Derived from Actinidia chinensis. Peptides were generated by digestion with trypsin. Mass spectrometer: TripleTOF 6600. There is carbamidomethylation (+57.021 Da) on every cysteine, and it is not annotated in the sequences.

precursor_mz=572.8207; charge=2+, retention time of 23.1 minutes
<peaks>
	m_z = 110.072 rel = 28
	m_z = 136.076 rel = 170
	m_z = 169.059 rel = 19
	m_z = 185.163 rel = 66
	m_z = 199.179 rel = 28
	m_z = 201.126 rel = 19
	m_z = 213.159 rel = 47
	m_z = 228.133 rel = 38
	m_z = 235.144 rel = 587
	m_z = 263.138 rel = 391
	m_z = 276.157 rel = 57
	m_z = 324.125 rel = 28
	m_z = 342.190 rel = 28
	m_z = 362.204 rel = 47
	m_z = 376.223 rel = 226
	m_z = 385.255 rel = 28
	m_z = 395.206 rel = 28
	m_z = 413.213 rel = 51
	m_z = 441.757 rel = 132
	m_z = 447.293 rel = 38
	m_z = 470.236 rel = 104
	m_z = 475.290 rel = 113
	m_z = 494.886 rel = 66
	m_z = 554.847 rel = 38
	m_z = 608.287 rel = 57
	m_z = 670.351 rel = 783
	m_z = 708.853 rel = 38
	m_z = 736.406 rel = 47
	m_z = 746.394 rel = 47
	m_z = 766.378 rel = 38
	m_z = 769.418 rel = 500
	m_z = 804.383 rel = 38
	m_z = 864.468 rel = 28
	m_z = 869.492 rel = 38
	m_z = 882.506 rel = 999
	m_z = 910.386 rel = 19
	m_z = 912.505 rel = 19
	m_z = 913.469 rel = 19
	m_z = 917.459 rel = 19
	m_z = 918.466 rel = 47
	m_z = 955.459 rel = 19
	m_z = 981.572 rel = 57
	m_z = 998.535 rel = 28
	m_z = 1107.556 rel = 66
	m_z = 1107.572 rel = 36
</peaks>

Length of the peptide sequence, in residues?
10 residues long.

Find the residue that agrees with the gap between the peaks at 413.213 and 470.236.
A gap of 57.023 fits glycine (G), residue mass 57.021.

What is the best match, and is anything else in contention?
YVLVVTGHEK (99%)

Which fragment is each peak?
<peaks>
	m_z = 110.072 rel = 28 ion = immonium H
	m_z = 136.076 rel = 170 ion = immonium Y
	m_z = 169.059 rel = 19 ion = ?
	m_z = 185.163 rel = 66 ion = internal-VL-CO
	m_z = 199.179 rel = 28 ion = ?
	m_z = 201.126 rel = 19 ion = ?
	m_z = 213.159 rel = 47 ion = internal-VL
	m_z = 228.133 rel = 38 ion = ?
	m_z = 235.144 rel = 587 ion = a2
	m_z = 263.138 rel = 391 ion = b2
	m_z = 276.157 rel = 57 ion = y2
	m_z = 324.125 rel = 28 ion = ?
	m_z = 342.190 rel = 28 ion = ?
	m_z = 362.204 rel = 47 ion = ?
	m_z = 376.223 rel = 226 ion = b3
	m_z = 385.255 rel = 28 ion = ?
	m_z = 395.206 rel = 28 ion = y3-H2O
	m_z = 413.213 rel = 51 ion = y3
	m_z = 441.757 rel = 132 ion = y8 2+
	m_z = 447.293 rel = 38 ion = a4
	m_z = 470.236 rel = 104 ion = y4
	m_z = 475.290 rel = 113 ion = b4
	m_z = 494.886 rel = 66 ion = ?
	m_z = 554.847 rel = 38 ion = ?
	m_z = 608.287 rel = 57 ion = ?
	m_z = 670.351 rel = 783 ion = y6
	m_z = 708.853 rel = 38 ion = ?
	m_z = 736.406 rel = 47 ion = ?
	m_z = 746.394 rel = 47 ion = ?
	m_z = 766.378 rel = 38 ion = ?
	m_z = 769.418 rel = 500 ion = y7
	m_z = 804.383 rel = 38 ion = ?
	m_z = 864.468 rel = 28 ion = ?
	m_z = 869.492 rel = 38 ion = b8
	m_z = 882.506 rel = 999 ion = y8
	m_z = 910.386 rel = 19 ion = ?
	m_z = 912.505 rel = 19 ion = ?
	m_z = 913.469 rel = 19 ion = ?
	m_z = 917.459 rel = 19 ion = ?
	m_z = 918.466 rel = 47 ion = ?
	m_z = 955.459 rel = 19 ion = ?
	m_z = 981.572 rel = 57 ion = y9
	m_z = 998.535 rel = 28 ion = b9
	m_z = 1107.556 rel = 66 ion = ?
	m_z = 1107.572 rel = 36 ion = ?
</peaks>

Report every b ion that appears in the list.
b2, b3, b4, b8 and b9.

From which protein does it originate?
phosphoenolpyruvate carboxylase (CEY00_Acc28561, A0A2R6PH86), residues 990 to 999.